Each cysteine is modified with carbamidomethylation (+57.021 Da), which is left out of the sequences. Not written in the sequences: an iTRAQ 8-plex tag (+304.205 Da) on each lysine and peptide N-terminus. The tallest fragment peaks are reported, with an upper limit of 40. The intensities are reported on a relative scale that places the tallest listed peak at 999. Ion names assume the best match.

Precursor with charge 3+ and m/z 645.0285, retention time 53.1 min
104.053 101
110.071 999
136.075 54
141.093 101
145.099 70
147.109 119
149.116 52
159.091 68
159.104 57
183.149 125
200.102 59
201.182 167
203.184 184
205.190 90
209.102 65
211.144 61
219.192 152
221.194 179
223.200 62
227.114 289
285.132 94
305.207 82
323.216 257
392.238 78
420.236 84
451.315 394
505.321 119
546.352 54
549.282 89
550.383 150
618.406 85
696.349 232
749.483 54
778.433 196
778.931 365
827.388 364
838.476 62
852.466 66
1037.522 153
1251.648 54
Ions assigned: 451.315: y1, 550.383: y2, 749.483: y4, 505.321: y6^2, 420.236: b1, 549.282: b2, 696.349: b3, 827.388: b4, 1037.522: b6, 392.238: a1, 104.053: Imm-M
Peptide call: DEFMPIFAQVK
Match confidence: 0.99
Calculated monoisotopic mass: 1932.0640 Da; Matched intensity: 30%; Protein match: Myosin light chain (C7M84_006026, A0A3R7M961); Precursor neutral mass: 1932.064 Da; Residues the ladder does not order: A8-Q9

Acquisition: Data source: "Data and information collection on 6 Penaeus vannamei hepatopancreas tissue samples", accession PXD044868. The sample derives from Penaeus vannamei. Recorded for this sample: material: hepatopancreas; treatment: white spot syndrome virus infection; time: 12 h post infection. Peptides were produced with trypsin as the protease. Mass spectrometer: Q Exactive HF.